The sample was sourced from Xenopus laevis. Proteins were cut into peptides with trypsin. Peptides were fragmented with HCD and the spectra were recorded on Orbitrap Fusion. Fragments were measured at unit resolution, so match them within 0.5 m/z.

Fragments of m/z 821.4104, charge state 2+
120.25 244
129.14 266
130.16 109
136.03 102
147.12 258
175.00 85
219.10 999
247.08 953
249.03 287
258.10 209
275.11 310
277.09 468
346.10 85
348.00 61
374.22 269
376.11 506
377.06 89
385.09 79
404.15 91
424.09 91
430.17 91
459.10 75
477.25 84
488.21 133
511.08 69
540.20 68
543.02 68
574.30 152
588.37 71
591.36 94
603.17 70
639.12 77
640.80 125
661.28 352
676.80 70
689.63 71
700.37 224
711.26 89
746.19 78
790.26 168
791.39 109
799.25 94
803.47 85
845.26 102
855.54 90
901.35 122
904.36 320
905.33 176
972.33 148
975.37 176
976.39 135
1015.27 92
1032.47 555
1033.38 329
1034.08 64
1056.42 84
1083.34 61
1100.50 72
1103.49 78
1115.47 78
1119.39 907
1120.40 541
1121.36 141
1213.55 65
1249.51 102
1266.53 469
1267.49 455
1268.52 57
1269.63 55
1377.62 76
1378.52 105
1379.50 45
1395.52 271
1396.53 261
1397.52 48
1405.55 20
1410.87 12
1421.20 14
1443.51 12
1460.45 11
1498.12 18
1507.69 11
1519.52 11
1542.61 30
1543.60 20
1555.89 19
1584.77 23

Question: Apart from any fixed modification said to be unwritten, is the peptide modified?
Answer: No, none to report.

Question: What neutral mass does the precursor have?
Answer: It comes to 1640.806 Da, via (m/z − 1.00728) × 2.

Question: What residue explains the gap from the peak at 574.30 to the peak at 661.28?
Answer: The gap amounts to 86.98; the matching residue is serine (S) at residue mass 87.03.

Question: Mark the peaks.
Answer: 147.12 (y1); 219.10 (a2); 247.08 (b2); 258.10 (y2-NH3); 275.11 (y2); 348.00 (a3); 374.22 (y3); 376.11 (b3); 377.06 (b3+i); 488.21 (y9^2); 574.30 (y5); 639.12 (a6); 661.28 (y6); 790.26 (y7); 791.39 (y7+i); 904.36 (y8); 905.33 (y8+i); 975.37 (y9); 976.39 (y9+i); 1032.47 (y10); 1033.38 (y10+i); 1119.39 (y11); 1120.40 (y11+i); 1249.51 (y12-NH3); 1266.53 (y12); 1267.49 (y12+i); 1268.52 (b12); 1269.63 (b12+i); 1377.62 (y13-H2O); 1378.52 (y13-NH3); 1379.50 (y13-NH3+i); 1395.52 (y13); 1396.53 (y13+i); 1542.61 (y14); 1543.60 (y14+i)

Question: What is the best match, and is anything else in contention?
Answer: VFEFSGANESSLVQK (confident)

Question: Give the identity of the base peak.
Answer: That peak, m/z 219.10, is a2: the first 2 residues (VF), charge 1+, minus CO.

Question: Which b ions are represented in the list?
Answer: b2, b3 and b12.